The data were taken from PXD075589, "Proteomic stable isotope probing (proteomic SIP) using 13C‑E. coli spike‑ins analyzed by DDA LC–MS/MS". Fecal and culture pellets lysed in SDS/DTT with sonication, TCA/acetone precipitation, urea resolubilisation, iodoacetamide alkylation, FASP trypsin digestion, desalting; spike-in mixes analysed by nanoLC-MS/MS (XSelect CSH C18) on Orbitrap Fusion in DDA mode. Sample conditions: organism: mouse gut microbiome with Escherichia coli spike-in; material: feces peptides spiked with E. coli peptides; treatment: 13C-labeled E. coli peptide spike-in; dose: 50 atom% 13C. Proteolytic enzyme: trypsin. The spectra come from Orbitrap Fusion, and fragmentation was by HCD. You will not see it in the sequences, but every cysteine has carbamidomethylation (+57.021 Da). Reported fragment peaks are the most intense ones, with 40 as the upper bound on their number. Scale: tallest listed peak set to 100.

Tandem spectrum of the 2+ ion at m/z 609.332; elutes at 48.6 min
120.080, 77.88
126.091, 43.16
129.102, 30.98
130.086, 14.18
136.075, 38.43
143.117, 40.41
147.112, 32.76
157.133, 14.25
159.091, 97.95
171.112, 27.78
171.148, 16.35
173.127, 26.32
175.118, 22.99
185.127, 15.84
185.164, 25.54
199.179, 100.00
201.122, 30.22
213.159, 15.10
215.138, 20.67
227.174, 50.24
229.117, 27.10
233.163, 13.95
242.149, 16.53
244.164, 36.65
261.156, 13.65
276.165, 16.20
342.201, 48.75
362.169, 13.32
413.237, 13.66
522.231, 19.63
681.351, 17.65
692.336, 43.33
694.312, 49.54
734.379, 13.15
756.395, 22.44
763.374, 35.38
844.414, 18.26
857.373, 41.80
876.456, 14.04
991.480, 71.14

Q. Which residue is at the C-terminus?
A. Lysine, symbol K.

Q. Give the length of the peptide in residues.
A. Residue count: 11.

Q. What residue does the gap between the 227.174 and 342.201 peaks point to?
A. The two peaks differ by 115.027; this matches aspartate (D), residue mass 115.027.

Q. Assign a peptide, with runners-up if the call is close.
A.
#1 LLDLAGITCNK, probability 99%

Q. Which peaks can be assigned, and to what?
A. 199.18: a2 | 991.48: y9 | 227.17: b2 | 342.20: b3 | 692.34: y6 | 763.37: y7 | 147.11: y1 | 129.10: y1-H2O | 522.23: y4 | 242.15: internal LAG | 130.09: y1-NH3 | 876.46: y8 | 413.24: internal LDLA | 261.16: y2

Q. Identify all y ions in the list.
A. y1, y2, y4, y6, y7, y8 and y9.